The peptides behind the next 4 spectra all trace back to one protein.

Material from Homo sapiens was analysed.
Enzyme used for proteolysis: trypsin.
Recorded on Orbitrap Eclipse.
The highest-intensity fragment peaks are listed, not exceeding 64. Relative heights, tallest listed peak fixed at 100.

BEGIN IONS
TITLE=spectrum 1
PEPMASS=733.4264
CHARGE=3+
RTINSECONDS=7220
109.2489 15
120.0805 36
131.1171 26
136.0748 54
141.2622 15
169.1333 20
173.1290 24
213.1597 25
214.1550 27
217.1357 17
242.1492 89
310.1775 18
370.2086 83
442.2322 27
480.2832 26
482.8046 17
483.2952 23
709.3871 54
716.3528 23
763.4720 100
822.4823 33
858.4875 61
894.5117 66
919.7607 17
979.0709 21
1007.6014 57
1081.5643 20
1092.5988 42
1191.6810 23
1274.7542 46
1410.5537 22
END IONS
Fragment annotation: 763.4720 = y7, 242.1492 = b2, 370.2086 = b3, 894.5117 = y8, 858.4875 = y16++, 1007.6014 = y9, 709.3871 = b13-H2O++, 136.0748 = immonium Y, 1274.7542 = y12, 1092.5988 = b10, 442.2322 = PSKE internal, 214.1550 = a2, 480.2832 = y4, 213.1597 = VL internal, 483.2952 = b4, 1191.6810 = b11, 979.0709 = y18++, 310.1775 = y2
Candidates, best first:
  LQQIPSKEPAVLMGILGIYK [confident]

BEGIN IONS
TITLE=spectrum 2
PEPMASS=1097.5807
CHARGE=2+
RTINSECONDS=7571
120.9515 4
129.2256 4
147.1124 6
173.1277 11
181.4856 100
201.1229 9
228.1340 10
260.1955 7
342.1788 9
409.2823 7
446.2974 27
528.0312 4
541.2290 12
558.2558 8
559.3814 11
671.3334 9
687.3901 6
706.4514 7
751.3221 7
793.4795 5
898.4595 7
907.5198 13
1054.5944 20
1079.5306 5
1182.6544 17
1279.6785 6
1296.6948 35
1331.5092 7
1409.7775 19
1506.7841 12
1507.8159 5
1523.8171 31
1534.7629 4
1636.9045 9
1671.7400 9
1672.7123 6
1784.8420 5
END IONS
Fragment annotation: 1296.6948 = y11, 1523.8171 = y13, 446.2974 = y4, 1054.5944 = y9, 1409.7775 = y12, 1182.6544 = y10, 907.5198 = y8, 1506.7841 = y13-NH3, 541.2290 = b5-NH3, 173.1277 = a2, 559.3814 = y5, 228.1340 = NL internal, 1636.9045 = y14, 342.1788 = NNL internal, 201.1229 = b2, 671.3334 = b6, 558.2558 = b5, 260.1955 = y2, 706.4514 = y6, 898.4595 = b8, 147.1124 = y1, 1279.6785 = y11-NH3, 793.4795 = y7
Candidates, best first:
  SIENNLNLNQFNSFISVIK [confident]

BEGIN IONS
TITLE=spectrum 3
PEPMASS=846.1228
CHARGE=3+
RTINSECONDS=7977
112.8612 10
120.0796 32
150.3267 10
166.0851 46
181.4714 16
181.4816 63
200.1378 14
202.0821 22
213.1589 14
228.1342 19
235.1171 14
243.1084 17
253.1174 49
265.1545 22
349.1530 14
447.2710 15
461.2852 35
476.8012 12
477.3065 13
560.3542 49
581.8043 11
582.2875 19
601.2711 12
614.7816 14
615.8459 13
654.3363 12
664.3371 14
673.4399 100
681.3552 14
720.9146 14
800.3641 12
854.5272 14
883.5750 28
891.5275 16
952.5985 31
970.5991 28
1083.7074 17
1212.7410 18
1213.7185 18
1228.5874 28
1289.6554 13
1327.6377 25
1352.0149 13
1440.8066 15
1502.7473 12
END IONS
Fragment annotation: 673.4399 = b6, 560.3542 = b5, 253.1174 = y2, 166.0851 = y1, 461.2852 = LPHL internal, 120.0796 = immonium F, 952.5985 = b9-H2O, 883.5750 = b8, 970.5991 = b9, 202.0821 = NS internal, 228.1342 = NL internal, 1212.7410 = b11, 1083.7074 = b10, 243.1084 = NQ internal, 447.2710 = b4, 1440.8066 = b13, 720.9146 = b13++, 213.1589 = b2, 235.1171 = PH internal, 349.1530 = y3-H2O, 200.1378 = NL-CO internal, 477.3065 = b9-H2O++ iso1, 476.8012 = b9-H2O++
Candidates, best first:
  VLPHLIPLSIENNLNLNQFNSF [confident]

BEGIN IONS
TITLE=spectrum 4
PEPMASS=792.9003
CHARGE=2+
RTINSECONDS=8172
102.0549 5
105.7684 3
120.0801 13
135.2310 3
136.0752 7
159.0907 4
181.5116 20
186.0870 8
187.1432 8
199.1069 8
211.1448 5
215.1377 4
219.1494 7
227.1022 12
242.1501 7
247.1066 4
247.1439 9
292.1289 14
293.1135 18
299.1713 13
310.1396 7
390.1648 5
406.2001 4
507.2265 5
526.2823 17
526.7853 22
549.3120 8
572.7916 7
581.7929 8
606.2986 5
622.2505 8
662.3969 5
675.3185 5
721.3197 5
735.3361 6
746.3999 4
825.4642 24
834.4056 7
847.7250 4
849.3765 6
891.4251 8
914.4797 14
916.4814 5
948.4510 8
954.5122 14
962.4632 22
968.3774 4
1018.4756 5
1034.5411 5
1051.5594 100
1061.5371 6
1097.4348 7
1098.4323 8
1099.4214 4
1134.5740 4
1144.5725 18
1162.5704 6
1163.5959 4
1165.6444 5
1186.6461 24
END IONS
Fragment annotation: 962.4632 = b9, 293.1135 = y2-NH3, 1144.5725 = b11-H2O, 292.1289 = y2-H2O, 120.0801 = immonium F, 622.2505 = PFFDD internal, 891.4251 = b8, 310.1396 = y2, 834.4056 = b7, 136.0752 = immonium Y, 1061.5371 = b10, 735.3361 = b6, 1162.5704 = b11, 507.2265 = PFFD internal, 211.1448 = b2, 721.3197 = PFFDDV internal, 406.2001 = y3-NH3
Candidates, best first:
  IPFFDDVGAVTLQY [confident]

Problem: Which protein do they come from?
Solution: SCY1-like protein 2 (SCYL2, Q6P3W7).

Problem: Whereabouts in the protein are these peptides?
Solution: IPFFDDVGAVTLQY (324-337), LQQIPSKEPAVLMGILGIYK (532-551), VLPHLIPLSIENNLNLNQFNSF (570-591), SIENNLNLNQFNSFISVIK (578-596).

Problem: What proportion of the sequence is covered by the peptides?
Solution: The sequence coverage is 61 of 929 residues, equal to 7%.